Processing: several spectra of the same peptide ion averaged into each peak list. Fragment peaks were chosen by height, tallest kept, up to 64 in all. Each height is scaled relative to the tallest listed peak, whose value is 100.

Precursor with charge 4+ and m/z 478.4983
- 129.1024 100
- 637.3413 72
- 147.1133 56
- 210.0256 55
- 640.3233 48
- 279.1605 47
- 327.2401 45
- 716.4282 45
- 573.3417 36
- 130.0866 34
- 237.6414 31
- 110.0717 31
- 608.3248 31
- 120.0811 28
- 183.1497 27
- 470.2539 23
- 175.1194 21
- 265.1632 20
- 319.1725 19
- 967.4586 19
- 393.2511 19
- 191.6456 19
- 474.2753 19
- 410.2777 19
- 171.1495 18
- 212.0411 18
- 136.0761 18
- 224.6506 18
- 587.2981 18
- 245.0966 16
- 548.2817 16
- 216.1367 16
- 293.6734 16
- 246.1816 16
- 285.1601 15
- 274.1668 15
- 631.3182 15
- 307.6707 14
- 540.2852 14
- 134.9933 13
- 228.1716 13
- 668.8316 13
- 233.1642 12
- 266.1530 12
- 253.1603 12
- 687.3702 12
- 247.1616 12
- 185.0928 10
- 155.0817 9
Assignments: y1 147.1133, y2 246.1816, y3 393.2511, y4 540.2852, y5 637.3413, y5^2 319.1725, y8 967.4586, y9^2 548.2817, y11^2 640.3233, y12^2 668.8316, b2 228.1716, b3 327.2401, b4 474.2753, b4^2 237.6414, b11^2 587.2981, y1-H2O 129.1024, y1-NH3 130.0866, y5-CH4SO 573.3417, y11-CH4SO^2 608.3248, y11-H2O^2 631.3182, b4-CH4SO 410.2777, b5-H2O^2 279.1605, b6-H2O^2 307.6707, int(GP) 155.0817, int(PS) 185.0928, int(SK) 216.1367, int(PM(ox)) 245.0966, imm F 120.0811
Likeliest peptide: KVVM(ox)TGPSKDNTPM(ox)FVK
Posterior probability: 0.99
PTMs: oxidation on M4 and oxidation on M14
Monoisotopic mass: 1909.9642 Da
Matched intensity: 65%
Bond coverage: 13 of 16
From protein: Glyceraldehyde-3-phosphate dehydrogenase A (gapA, P0A9B2)
Position in protein: 116-132
Residues the ladder does not order: K1-V2, P7-S8, D10-N11

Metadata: Sample from Escherichia coli. Tandem mass spectra were obtained by HCD.